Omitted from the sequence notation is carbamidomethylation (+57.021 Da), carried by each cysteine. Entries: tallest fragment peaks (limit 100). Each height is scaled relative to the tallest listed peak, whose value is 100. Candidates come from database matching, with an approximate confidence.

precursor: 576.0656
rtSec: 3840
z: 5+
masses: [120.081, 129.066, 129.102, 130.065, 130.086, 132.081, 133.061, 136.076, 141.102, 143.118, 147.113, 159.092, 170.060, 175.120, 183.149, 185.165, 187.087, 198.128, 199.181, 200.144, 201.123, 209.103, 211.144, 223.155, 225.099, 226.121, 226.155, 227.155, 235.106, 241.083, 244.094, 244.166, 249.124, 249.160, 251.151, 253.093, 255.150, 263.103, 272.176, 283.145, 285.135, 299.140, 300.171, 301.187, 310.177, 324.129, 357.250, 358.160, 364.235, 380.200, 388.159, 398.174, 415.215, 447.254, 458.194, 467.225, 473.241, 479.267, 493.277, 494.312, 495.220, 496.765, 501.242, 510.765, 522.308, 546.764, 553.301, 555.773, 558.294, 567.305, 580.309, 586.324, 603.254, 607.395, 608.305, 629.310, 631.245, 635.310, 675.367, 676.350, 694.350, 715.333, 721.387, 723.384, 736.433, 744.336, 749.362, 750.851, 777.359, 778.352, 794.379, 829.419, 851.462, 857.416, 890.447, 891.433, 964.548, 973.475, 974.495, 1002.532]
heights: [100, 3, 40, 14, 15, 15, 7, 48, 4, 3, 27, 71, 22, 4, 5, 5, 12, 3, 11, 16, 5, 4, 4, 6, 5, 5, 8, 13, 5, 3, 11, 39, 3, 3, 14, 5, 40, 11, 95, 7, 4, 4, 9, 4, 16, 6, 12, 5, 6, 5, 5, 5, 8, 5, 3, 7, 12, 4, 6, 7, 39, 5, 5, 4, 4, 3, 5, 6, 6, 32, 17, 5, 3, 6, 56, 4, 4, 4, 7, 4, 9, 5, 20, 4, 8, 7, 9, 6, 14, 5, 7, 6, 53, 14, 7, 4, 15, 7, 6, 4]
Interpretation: LIDHASGYFDQEAGDFHSYHIYYK
Chance of being right: 0.99
Modified residues: none
Elemental formula: C134H178N32O40
Protein: Glycosyl hydrolase, family 2 (TDE_1730, Q73LY2)
Protein positions: 459-482
Order taken from the database: L1-H4, A5-G7, F9-E12, G14-D15, S18-Y19
Fragment ions:
120.08  imm. F
129.10  y1-H2O+
130.09  y1-NH3+
136.08  imm. Y
147.11  y1+
199.18  a2+
244.09  int(AGD)
310.18  y2+
324.13  int(DHA)
473.24  y3+
479.27  b4+
546.76  y8-H2O++
555.77  y8++
586.32  y4+
629.31  y9++
694.35  b7+
715.33  y11++
723.38  y5+
750.85  y12++
829.42  a8+
857.42  b8+
973.48  y7+

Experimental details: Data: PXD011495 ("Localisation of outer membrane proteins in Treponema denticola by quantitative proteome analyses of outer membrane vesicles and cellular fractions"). The biological material was derived from Treponema denticola ATCC 35405. Sample details: strain: ATCC 35405. The peptides result from digestion with trypsin. How were the spectra acquired? On Q Exactive, using HCD.